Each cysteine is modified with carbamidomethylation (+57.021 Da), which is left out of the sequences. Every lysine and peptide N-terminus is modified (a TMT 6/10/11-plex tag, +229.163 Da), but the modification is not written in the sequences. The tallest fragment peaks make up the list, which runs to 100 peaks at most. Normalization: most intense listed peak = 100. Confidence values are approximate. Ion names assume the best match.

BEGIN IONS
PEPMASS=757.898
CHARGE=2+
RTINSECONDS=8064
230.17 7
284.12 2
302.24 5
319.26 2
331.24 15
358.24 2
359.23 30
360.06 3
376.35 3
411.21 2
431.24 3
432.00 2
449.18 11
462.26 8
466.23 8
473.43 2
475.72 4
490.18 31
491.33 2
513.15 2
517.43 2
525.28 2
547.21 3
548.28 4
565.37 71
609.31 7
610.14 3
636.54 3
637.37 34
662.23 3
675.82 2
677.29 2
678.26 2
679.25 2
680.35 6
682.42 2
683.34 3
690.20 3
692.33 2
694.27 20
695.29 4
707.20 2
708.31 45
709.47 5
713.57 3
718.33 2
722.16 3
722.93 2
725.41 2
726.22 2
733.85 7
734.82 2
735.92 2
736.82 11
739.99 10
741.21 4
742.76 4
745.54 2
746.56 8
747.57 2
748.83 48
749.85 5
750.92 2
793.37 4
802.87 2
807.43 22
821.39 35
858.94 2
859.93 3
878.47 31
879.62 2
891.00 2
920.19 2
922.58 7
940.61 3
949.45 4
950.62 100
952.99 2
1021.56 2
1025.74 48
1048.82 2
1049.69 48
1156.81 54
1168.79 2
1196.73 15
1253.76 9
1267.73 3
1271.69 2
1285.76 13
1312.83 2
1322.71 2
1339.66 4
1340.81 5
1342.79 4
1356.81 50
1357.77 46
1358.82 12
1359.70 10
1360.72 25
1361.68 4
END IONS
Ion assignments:
* 950.62 = b6+
* 565.37 = y5+
* 1156.81 = y10+
* 748.83 = p-H2O++
* 1049.69 = b7+
* 1025.74 = y9+
* 708.31 = b4+
* 821.39 = b5+
* 637.37 = b3+
* 878.47 = y8+
* 490.18 = b2+
* 359.23 = b1+
* 807.43 = y7+
* 694.27 = y6+
* 331.24 = a1+
* 1196.73 = b8+
* 449.18 = y4-NH3+
* 1253.76 = b9+
* 462.26 = a2+
* 466.23 = y4+
* 922.58 = a6+
* 609.31 = a3+
* 680.35 = a4+
* 1340.81 = b10+
* 302.24 = y3-NH3+
* 709.47 = b4+ 13C
* 548.28 = y5-NH3+
* 695.29 = y6+ 13C
* 547.21 = y5-H2O+
* 360.06 = b1+ 13C
* 677.29 = y6-NH3+
* 319.26 = y3+
* 491.33 = b2+ 13C
* 879.62 = y8+ 13C
Peptide call: EMFALEVFGSR - high
Elemental formula: C66[13C]4H108N15[15N]O19S | Cleavages seen: 10 of 10 | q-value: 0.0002 | Protein match: Alpha-1,3/1,6-mannosyltransferase ALG2 (PAPYR_3343, A0ABQ8UMC4) | Taxon: Paratrimastix pyriformis | Measured neutral mass: 1513.781 Da | Order taken from the database: none

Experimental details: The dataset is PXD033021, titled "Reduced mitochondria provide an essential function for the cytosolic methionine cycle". The sample material stems from Paratrimastix pyriformis. Experimental condition: material: cells; tmt channels: differential centrifugation subcellular fractions (LOPIT). Proteolysis was carried out with trypsin. Acquisition: CID on Orbitrap Fusion. MS2 resolution: low (0.5 m/z tolerance).